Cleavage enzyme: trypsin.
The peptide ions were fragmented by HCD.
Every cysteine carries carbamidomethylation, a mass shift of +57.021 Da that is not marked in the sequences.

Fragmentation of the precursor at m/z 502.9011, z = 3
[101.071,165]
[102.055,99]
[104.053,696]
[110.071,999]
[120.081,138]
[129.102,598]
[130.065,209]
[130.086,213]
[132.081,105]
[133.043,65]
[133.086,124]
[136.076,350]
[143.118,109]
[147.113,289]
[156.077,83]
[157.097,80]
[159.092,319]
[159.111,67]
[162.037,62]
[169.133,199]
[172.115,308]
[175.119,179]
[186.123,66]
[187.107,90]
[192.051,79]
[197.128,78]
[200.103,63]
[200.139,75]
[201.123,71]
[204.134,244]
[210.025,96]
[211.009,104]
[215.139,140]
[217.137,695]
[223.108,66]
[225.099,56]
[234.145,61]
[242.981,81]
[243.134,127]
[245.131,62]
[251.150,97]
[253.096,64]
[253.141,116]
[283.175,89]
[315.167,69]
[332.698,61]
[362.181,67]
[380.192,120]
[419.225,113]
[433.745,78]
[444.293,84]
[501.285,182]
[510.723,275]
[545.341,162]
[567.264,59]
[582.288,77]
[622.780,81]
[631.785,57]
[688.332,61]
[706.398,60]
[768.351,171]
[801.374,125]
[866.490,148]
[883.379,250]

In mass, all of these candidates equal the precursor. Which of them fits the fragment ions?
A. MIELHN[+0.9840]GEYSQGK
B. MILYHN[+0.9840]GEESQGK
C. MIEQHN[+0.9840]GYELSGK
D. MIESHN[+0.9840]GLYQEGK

Option: A; peptide: MIELHN[+0.9840]GEYSQGK.

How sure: 99%
Assigned peaks: 110.071 imm(H), 104.053 imm(M), 217.137 a2, 129.102 y1-H2O, 136.076 imm(Y), 147.113 y1, 510.723 y9++, 883.379 y8, 204.134 y2, 130.086 y1-NH3, 768.351 y7, 101.071 imm(Q), 215.139 internal IE-CO, 243.134 internal IE, 380.192 internal ELH, 419.225 y4, 102.055 imm(E), 251.150 internal LH, 187.107 y2-NH3, 622.780 y11-H2O++, 582.288 y5, 315.167 y3-NH3, 362.181 internal ELH-H2O, 186.123 y2-H2O, 245.131 b2, 688.332 y12++, 567.264 y10++, 631.785 y11++